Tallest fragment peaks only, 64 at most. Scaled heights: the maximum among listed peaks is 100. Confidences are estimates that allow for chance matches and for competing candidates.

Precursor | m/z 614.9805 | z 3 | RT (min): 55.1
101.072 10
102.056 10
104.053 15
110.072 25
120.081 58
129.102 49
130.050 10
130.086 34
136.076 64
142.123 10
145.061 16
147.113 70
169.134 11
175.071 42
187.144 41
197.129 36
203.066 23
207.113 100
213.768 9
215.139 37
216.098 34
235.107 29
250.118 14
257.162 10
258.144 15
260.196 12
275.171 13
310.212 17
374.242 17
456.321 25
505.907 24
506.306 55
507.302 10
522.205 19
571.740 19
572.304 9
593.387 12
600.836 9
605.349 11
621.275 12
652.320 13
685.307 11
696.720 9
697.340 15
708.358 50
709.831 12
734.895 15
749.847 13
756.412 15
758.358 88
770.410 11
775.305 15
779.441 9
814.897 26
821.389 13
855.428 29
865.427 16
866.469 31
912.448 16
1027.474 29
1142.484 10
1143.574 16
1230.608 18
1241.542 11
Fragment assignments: y1 +K at 147.113; y2 +Q at 275.171; y3 +V at 374.242; y11++ at 652.320; y12++ +D at 709.831; y13++ +P at 758.358; y13+++ at 505.907; y14++ +L at 814.897; y15++ +T at 865.427; b2 +LT at 215.139; y1-H2O at 129.102; y1-NH3 at 130.086; y2-H2O at 257.162; y2-NH3 at 258.144; y13-NH3++ at 749.847; b2-H2O at 197.129; b3-H2O at 310.212; a2 at 187.144; Q immonium at 101.072; M immonium at 104.053; H immonium at 110.072
Candidate: LTLPDTCRSDHMVVQK - 99%
Error: +3.7 ppm
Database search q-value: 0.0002
Protein match: AP-3 complex subunit beta-2 (Ap3b2, Q9JME5)
Position in protein: 999-1014
Species: Mus musculus

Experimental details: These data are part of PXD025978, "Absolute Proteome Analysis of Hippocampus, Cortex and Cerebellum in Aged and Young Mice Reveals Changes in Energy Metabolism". Source organism: Mus musculus. Sample details: strain: C57BL/10J; extract: SDS lysate, MED FASP LysC and trypsin digest. Peptides were generated by digestion with trypsin. For these measurements the instrument was Q Exactive HF and fragmentation was done by HCD.